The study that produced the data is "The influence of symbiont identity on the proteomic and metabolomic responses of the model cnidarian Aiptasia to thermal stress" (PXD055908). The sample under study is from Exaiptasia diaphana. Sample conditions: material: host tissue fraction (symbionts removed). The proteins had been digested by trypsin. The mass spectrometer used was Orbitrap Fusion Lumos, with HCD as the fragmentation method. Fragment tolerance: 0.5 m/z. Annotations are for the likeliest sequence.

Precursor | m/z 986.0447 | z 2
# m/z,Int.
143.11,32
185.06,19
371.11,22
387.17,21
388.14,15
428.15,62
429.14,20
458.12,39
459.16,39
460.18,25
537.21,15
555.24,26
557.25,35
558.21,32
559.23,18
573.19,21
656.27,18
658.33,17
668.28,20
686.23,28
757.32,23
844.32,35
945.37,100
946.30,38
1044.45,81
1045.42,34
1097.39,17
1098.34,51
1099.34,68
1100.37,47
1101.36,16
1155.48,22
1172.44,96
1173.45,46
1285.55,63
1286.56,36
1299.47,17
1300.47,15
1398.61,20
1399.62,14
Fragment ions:
| m/z | ion |
|---|---|
| 185.06 | b2 |
| 371.11 | b4 |
| 428.15 | y4 |
| 429.14 | y4 13C |
| 555.24 | b6-H2O |
| 557.25 | y5 |
| 573.19 | b6 |
| 656.27 | y6 |
| 658.33 | a7 |
| 668.28 | b7-H2O |
| 686.23 | b7 |
| 757.32 | y7 |
| 844.32 | y8 |
| 945.37 | y9 |
| 946.30 | y9 13C |
| 1044.45 | y10 |
| 1045.42 | y10 13C |
| 1155.48 | y11-NH3 |
| 1172.44 | y11 |
| 1173.45 | y11 13C |
| 1285.55 | y12 |
| 1286.56 | y12 13C |
| 1398.61 | y13 |
| 1399.62 | y13 13C |
ID: IAADTTLLQVTSTVEPVGR
Conf.: secure, 99%
Modifications: none
Chemical formula: C85H147N23O30
Calculated mass: 1970.0684 Da
Precursor mass error: +3.3 ppm
Intensity explained: 66%
Bond coverage: 12 of 18
Protein's organism: Exaiptasia diaphana
Measured neutral mass: 1970.075 Da